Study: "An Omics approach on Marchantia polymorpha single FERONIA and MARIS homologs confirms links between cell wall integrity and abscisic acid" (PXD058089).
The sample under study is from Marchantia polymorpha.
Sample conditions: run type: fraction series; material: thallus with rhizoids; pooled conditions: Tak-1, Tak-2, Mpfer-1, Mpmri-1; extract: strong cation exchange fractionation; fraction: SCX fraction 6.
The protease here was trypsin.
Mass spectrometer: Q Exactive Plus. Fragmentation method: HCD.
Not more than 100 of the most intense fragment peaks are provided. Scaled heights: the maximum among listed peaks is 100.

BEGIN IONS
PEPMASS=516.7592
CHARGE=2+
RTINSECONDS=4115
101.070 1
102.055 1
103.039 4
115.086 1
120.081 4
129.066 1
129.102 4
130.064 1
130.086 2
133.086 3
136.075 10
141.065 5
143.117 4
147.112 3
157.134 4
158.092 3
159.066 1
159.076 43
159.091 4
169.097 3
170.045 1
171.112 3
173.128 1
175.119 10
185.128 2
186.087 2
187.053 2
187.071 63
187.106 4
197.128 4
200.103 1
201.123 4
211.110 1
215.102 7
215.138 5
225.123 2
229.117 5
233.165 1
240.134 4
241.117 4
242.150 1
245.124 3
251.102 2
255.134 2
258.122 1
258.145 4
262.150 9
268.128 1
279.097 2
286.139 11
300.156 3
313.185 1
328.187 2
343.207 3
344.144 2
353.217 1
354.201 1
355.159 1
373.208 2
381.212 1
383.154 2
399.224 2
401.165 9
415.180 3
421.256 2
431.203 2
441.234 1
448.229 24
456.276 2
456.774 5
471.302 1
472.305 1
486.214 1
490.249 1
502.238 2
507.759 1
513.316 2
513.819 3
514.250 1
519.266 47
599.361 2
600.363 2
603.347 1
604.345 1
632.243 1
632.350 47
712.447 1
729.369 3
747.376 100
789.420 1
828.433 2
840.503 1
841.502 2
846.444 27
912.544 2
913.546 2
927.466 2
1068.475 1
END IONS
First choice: DAVDLAWSR
Probability correct: 0.99
Mods: none
Explained intensity: 77%
Backbone bonds with an ion: 7 of 8
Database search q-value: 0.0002
Neutral mass: 1031.504 Da
Ions assigned: y6 at 747.376, b2 at 187.071, y4 at 519.266, y5 at 632.350, a2 at 159.076, y7 at 846.444, y3 at 448.229, b3 at 286.139, y1 at 175.119, y2 at 262.150, b4 at 401.165, int(VD) at 215.102, int(DL) at 229.117, int(DL-CO) at 201.123, int(VD-CO) at 187.106, a3 at 258.145, int(LA-CO) at 157.134, int(AV-CO) at 143.117, imm W at 159.091, int(DLA) at 300.156, y2-NH3 at 245.124, y1-NH3 at 158.092, int(AV) at 171.112, y6-H2O at 729.369, int(VDL) at 328.187, int(LA) at 185.128, y3-NH3 at 431.203, int(AVDL) at 399.224, y7-H2O at 828.433, b4-H2O at 383.154, y4-NH3 at 502.238, b3-H2O at 268.128, b5 at 514.250, int(AW) at 258.122